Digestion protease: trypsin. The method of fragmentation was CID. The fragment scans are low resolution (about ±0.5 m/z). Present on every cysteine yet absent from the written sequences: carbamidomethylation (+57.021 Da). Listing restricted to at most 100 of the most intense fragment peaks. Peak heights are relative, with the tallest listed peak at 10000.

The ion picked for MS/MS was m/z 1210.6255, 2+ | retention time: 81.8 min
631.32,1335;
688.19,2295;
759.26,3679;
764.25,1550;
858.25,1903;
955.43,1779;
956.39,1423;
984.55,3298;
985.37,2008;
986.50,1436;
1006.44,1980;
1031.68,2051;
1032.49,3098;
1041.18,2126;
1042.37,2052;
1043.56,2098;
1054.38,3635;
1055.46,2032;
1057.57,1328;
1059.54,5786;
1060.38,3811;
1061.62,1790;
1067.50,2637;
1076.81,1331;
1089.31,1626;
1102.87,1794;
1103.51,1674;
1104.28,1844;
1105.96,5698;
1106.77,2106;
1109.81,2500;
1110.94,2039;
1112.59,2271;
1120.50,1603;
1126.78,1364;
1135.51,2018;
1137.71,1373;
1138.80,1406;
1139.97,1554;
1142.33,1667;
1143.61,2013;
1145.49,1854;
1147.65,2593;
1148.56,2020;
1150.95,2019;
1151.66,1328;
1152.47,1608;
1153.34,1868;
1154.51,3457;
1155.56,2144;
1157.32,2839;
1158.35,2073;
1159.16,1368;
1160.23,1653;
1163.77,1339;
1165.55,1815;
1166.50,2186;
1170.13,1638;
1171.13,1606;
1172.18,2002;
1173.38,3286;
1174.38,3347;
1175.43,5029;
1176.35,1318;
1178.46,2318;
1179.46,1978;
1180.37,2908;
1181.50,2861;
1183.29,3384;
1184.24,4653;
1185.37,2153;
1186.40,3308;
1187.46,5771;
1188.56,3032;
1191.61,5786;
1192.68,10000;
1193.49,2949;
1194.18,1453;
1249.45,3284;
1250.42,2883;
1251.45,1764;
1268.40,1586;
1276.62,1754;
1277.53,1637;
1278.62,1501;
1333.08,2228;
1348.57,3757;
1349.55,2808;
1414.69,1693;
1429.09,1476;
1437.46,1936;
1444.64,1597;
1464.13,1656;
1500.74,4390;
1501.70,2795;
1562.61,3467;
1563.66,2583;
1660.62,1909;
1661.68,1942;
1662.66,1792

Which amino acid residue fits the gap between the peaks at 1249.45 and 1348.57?
Peak-to-peak difference 99.12; matches valine (V), residue mass 99.07.

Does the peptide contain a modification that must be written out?
Yes. To be listed: cyclisation to pyroglutamate on the N-terminus.

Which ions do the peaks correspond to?
mz,ion
1348.57,y12+
759.26,b7+
1054.38,b10-H2O+
1562.61,y14+
1249.45,y11+
1250.42,y11+ M+1
1349.55,y12+ M+1
1563.66,y14+ M+1
688.19,b6+
1135.51,y10+
1006.44,y9+
858.25,b8+
1414.69,b13+
1268.40,b12-NH3+
764.25,y7+

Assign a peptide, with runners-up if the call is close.
[-17.0265]-QFVTNDAVTIVNELEIQHPAAK (confidence 95%)